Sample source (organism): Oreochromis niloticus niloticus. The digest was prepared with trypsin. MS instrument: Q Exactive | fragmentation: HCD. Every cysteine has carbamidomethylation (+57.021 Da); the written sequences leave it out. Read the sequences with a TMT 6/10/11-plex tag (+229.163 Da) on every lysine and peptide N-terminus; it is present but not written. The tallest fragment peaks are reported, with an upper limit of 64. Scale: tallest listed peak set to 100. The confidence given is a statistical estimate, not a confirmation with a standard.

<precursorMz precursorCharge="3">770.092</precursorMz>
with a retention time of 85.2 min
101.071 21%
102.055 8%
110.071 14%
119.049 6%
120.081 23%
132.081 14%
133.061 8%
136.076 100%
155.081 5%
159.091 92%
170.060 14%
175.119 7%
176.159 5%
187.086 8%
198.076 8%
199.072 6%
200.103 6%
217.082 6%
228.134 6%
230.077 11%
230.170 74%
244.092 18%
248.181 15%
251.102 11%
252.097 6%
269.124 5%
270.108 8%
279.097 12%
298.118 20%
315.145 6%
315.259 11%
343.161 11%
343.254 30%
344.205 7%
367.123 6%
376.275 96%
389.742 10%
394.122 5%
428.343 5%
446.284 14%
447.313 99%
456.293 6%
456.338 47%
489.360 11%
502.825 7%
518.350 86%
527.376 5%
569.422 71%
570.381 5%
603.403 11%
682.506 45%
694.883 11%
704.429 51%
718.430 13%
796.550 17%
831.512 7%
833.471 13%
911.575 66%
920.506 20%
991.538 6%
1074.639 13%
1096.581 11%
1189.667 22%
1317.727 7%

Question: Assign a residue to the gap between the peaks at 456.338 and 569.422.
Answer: The observed gap, 113.084, agrees with the residue mass of leucine or isoleucine (L/I), 113.084.

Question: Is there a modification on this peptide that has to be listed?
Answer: None to report.

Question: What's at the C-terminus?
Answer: Lysine (K)

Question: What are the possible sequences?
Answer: LIILNDYDQASEWAAK
Probability correct: 99%
Not ruled out: -

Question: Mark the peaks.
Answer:
101.071,Q immonium
102.055,E immonium
136.076,Y immonium
159.091,W immonium
199.072,int(SE-H2O)
200.103,int(QA)
217.082,int(SE)
228.134,int(LN)
230.077,int(ND)
230.170,tag ion
244.092,int(DQ)
251.102,int(DY-CO)
279.097,int(DY)
315.259,a1
343.161,int(LND)
343.254,b1
344.205,y4-NH3 2+
376.275,y1
394.122,int(DYD)
428.343,a2
447.313,y2
456.338,b2
518.350,y3
569.422,b3
682.506,b4
704.429,y4
796.550,b5
833.471,y5
911.575,b6
920.506,y6
991.538,y7
1074.639,b7
1189.667,b8
1317.727,b9

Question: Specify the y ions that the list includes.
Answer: y1, y2, y3, y4, y5, y6 and y7.

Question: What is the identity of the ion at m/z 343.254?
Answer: It is b1 at m/z 343.254: the first residue (L), charge 1+.

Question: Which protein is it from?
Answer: Glucosamine-6-phosphate isomerase (GNPDA1, A0A669DNE6), residues 3 to 18.